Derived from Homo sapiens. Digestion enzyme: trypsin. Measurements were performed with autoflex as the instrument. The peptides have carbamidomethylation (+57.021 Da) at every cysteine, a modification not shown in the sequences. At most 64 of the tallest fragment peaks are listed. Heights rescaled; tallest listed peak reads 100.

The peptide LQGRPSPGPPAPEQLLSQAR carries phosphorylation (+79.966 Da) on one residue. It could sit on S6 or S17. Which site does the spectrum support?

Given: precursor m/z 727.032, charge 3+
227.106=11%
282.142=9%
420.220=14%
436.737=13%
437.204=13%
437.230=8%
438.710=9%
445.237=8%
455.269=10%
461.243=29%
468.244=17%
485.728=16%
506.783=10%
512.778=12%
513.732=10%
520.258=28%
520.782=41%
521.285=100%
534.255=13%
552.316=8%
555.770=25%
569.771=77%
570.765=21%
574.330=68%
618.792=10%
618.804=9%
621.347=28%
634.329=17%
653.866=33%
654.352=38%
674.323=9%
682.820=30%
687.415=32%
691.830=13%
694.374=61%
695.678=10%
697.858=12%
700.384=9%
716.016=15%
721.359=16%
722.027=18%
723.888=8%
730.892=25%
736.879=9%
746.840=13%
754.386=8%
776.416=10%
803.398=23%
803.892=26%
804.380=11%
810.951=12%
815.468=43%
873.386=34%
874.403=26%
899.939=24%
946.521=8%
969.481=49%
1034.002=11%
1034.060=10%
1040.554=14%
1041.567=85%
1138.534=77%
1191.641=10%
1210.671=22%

The modification sits at S6, so the peptide is LQGRPS[Phospho]PGPPAPEQLLSQAR. A fit to b11²⁺ at 569.771, y5 at 574.330 and b11 at 1138.534 is obtained with S6 and not with S17.

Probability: 99%
Fragment matches:
ion	m/z
b3-NH3	282.14
internal PGPPA	420.22
b9-H3PO4²⁺	436.74
b8²⁺	437.20
b4	455.27
y4	461.24
internal PEQL	468.24
b9²⁺	485.73
y9-NH3²⁺	512.78
b11-H3PO4²⁺	520.78
y9²⁺	521.29
b10²⁺	534.26
b5	552.32
b11²⁺	569.77
y5	574.33
b6-H3PO4	621.35
y12²⁺	653.87
b13²⁺	682.82
y6	687.42
precursor-H3PO4³⁺	694.37
b14-H3PO4²⁺	697.86
precursor-NH3³⁺	721.36
y14²⁺	730.89
b14²⁺	746.84
b15²⁺	803.40
b15²⁺ M+1	803.89
b16-H3PO4²⁺	810.95
y7	815.47
b8	873.39
y18²⁺	969.48
b11-H3PO4	1040.55
y9	1041.57
b11	1138.53
y11-H2O	1191.64